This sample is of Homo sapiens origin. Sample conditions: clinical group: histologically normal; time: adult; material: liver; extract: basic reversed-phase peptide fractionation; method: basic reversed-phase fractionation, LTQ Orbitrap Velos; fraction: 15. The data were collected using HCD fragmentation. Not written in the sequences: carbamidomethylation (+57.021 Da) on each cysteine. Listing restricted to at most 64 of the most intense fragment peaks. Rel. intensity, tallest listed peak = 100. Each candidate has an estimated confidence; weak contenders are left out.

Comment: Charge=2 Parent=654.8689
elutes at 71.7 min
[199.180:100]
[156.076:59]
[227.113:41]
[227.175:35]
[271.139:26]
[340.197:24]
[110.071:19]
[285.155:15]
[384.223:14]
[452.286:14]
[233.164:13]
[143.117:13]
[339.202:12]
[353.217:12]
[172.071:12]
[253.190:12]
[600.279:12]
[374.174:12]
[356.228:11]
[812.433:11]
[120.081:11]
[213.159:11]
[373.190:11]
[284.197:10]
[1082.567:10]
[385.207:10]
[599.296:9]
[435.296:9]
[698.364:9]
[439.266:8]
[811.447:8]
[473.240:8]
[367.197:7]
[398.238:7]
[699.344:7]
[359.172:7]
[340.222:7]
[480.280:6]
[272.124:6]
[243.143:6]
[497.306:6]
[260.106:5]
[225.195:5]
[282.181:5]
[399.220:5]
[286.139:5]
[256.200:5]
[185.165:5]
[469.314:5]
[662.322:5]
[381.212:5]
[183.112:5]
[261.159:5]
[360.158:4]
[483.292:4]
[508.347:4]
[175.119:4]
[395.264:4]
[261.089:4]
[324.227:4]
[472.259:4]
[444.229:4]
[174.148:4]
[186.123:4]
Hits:
  LLGN(deam)VLVCVLAH (secure)
Formula: C59H101N15O16S
Calculated monoisotopic mass: 1307.7271 Da
Error: -3.0 ppm
Matched intensity: 57%
From protein: Hemoglobin subunit beta (HBB, P68871)
Position in protein: 106-117
Taxon: Homo sapiens
Precursor neutral mass: 1307.723 Da
Peaks accounted for:
110.07: imm. H
156.08: y1
185.17: internal VL-CO
199.18: a2
213.16: internal VL
227.11: y2
227.18: b2
256.20: a3
260.11: internal VC
272.12: internal GN(deam)V
284.20: b3
286.14: internal LGN(deam)
340.20: y3
359.17: internal VCV
373.19: internal LVC
381.21: b4-H2O
385.21: internal LGN(deam)V
399.22: b4
439.27: y4
444.23: internal CVLA
472.26: internal VLVC
480.28: b5-H2O
599.30: y5
698.36: y6
811.45: y7
1082.57: y10